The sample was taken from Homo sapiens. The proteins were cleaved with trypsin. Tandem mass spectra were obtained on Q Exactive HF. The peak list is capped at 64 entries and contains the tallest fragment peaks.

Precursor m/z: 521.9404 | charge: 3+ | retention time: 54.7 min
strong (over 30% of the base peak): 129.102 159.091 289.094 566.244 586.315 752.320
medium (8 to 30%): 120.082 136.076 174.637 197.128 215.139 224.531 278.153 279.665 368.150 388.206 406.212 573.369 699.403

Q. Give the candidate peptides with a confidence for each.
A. SAKDALLLWC(cam)QMK
Confidence: secure, 99%

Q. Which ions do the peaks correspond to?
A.
* 129.102 = y1-H2O
* 159.091 = Imm-W
* 278.153 = y2
* 289.094 = internal C(cam)Q
* 368.150 = y5-NH3^2+
* 406.212 = y3
* 566.244 = y4
* 586.315 = b6
* 699.403 = b7
* 752.320 = y5

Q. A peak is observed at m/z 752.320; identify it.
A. It is y5 at m/z 752.320: the last 5 residues (WCQMK), charge 1+.

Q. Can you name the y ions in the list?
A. y2, y3, y4 and y5.